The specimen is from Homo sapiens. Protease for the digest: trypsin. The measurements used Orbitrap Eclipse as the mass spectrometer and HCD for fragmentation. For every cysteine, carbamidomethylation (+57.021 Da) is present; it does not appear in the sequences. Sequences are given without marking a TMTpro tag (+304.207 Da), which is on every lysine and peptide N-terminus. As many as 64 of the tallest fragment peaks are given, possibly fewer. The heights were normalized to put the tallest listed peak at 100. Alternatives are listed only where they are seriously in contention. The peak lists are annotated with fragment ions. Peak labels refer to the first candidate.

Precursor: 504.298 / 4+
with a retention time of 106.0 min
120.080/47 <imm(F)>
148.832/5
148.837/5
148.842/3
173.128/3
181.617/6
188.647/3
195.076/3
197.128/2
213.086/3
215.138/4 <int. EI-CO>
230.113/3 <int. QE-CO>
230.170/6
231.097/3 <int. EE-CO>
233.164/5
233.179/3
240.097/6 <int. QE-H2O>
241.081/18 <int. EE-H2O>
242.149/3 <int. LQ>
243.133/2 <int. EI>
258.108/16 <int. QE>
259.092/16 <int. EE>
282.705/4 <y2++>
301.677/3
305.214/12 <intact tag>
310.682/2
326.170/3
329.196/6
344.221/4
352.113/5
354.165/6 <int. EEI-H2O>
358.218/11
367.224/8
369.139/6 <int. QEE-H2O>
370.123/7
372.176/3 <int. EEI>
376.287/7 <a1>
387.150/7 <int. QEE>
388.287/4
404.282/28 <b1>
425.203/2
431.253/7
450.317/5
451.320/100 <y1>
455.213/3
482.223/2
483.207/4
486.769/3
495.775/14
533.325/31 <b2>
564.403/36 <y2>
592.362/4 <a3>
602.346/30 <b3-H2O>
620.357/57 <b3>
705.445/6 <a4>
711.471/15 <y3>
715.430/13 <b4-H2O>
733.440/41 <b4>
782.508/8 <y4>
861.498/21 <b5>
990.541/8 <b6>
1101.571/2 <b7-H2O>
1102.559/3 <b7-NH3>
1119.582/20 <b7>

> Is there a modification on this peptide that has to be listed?
Nope.

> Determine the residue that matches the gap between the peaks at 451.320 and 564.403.
Between the peaks lies a gap of 113.083, matching leucine or isoleucine (L/I), for which the residue mass is 113.084.

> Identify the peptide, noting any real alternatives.
VESLQEEIAFLK [confident, 99%]

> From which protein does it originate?
Vimentin (VIM, P08670), residues 224 to 235.

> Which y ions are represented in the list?
y1, y2, y3 and y4.

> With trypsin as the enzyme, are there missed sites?
No, none.